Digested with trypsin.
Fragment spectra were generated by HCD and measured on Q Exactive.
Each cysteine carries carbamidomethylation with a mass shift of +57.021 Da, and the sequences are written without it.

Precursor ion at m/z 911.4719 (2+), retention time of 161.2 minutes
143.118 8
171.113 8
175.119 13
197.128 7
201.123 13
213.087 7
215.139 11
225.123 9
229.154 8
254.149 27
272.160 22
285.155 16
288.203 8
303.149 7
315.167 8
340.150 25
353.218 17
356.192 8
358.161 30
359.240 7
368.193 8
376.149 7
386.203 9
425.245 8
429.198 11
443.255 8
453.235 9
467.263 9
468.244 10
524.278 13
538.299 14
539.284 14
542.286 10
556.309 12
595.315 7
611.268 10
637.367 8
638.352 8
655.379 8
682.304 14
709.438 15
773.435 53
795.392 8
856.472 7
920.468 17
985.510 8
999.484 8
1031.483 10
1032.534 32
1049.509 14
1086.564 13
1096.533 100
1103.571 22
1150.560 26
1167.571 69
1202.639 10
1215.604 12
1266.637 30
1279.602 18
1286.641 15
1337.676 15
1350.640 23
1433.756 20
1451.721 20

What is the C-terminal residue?
K, that is, lysine.

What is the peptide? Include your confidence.
* GITVNAVAPGFIATDM(ox)TK | 99%

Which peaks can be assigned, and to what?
{"y10": 1096.533, "y11": 1167.571, "y10-CH4SO": 1032.534, "y12": 1266.637, "b3-H2O": 254.149, "y11-CH4SO": 1103.571, "b3": 272.160, "y14": 1451.721, "b4-H2O": 353.218, "internal VNA": 285.155, "y13": 1337.676, "b6-H2O": 538.299, "b6-NH3": 539.284, "y6": 682.304, "internal TV": 201.123, "b6": 556.309, "internal IT": 215.139, "b5-NH3": 468.244, "y5": 611.268, "y12-CH4SO": 1202.639, "b5-H2O": 467.263, "internal TVNA": 386.203, "b2": 171.113, "b7-H2O": 637.367, "b7-NH3": 638.352, "internal TVN": 315.167, "internal NAVA": 356.192, "a2": 143.118, "y9": 999.484, "y7": 795.392, "b7": 655.379, "internal IT-H2O": 197.128}
Probable second peptide in the scan: ELDIAETEM(ox)PGLM(ox)ALR, 2+, precursor 910.94. Ions: y1 175.119, y2 288.203, b3 358.161, y3 359.240, b5 542.286, y7 773.435, y8 920.468, y9 1049.509, y10 1150.560, y11 1279.602, y12 1350.640